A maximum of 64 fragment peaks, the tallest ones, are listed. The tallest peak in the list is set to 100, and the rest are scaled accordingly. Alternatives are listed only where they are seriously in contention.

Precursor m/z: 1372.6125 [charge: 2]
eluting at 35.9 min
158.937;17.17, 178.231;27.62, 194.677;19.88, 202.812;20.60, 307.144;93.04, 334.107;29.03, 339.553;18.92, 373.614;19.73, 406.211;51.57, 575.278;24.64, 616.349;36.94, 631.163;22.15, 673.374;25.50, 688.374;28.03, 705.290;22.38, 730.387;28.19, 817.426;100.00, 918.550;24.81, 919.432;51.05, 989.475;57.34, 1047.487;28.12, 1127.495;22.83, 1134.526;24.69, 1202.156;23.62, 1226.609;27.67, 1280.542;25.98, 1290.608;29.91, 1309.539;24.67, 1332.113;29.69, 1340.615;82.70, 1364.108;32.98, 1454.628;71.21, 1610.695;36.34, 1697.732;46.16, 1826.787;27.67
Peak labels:
mz,ion
307.144,y2
406.211,y3
616.349,y5
673.374,y6
730.387,y7
817.426,y8
989.475,y10
1280.542,y12
1454.628,y14
1610.695,y16
1697.732,y17
575.278,b5
688.374,b6
919.432,b8
1047.487,b10
1134.526,b11
1290.608,b13
1340.615,prec-CH4SO++
1364.108,prec-NH3++
334.107,internal DAM[Oxidation]
Candidates, best first:
1. IKDAM[Oxidation]IC[Carbamidomethyl]AGASGVSSC[Carbamidomethyl]MGDSGGPLVC[Carbamidomethyl]K, 0.99
Elemental formula: C109H186N32O40S5; Calculated mass: 2743.2108 Da; Intensity explained: 72%; Cleavages seen: 14 of 26; Order not fixed by the main ion series: I1-M5, C7-A8, G9-A10, G12-V13, C16-M17, G18-D19, P23-L24, C26-K27

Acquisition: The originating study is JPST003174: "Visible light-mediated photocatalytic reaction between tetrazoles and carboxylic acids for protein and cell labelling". Enzymatic digestion was performed using trypsin. The peptide ions were fragmented by HCD.